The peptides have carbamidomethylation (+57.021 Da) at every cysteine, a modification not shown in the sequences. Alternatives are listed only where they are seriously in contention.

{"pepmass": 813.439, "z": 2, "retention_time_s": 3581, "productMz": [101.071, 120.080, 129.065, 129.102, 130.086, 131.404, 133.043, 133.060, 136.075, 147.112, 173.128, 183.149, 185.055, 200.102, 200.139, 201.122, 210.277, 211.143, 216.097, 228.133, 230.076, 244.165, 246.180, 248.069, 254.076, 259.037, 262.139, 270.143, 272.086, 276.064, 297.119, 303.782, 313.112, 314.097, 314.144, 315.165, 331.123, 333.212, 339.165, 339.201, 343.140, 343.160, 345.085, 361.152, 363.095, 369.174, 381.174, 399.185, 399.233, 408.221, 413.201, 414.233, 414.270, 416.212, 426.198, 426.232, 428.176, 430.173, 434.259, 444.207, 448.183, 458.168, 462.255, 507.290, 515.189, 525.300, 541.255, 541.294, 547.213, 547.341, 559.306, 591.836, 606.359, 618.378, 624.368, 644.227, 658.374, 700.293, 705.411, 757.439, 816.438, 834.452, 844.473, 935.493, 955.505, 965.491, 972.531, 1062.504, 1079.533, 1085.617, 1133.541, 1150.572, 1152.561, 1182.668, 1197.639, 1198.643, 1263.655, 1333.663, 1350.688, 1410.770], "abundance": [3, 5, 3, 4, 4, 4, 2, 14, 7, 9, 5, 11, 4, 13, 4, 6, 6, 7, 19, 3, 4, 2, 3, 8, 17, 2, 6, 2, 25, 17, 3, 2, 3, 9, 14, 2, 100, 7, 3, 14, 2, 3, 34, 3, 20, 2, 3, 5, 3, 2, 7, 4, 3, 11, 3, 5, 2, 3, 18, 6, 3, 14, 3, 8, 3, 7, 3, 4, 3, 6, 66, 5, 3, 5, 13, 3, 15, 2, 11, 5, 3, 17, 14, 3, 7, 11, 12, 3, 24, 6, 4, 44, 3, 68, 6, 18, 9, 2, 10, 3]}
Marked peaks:
101.07: Imm-Q
129.10: y1-H2O
130.09: y1-NH3
147.11: y1
216.10: b2
262.14: y2
313.11: b3-H2O
314.10: b3-NH3
315.17: int QSV
331.12: b3
339.20: int PIQ
343.16: int NDL
413.20: int PSLD
414.23: int QSVV
416.21: a4
426.20: b4-H2O
426.23: int PIQS
444.21: b4
462.26: y4
525.30: int PIQSV
541.26: b5
541.29: y5-H2O
559.31: y5
591.84: y11²⁺
624.37: int PIQSVV
658.37: y6
757.44: y7
844.47: y8
955.51: y9-NH3
972.53: y9
1085.62: y10
1182.67: y11
1410.77: y13
Shortlist:
  TNDLPIQSVVPSLDK (0.99)
Molecular formula: C71H120N18O25; Calculated mass: 1624.8672 Da; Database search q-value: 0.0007; Protein: Heat shock 70 kDa protein 4-like isoform X1 (LOC116299018, A0A6P8I4K5); Position in protein: 579-593; Neutral mass: 1624.863 Da; Order not shown by the fragments: T1-N2, S12-L13

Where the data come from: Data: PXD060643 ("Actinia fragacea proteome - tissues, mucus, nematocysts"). The sample comes from Actinia fragacea. Conditions of this sample: extract: SDT buffer protein extract, trypsin digest. The sample was digested using trypsin. Setup: Q Exactive HF, HCD.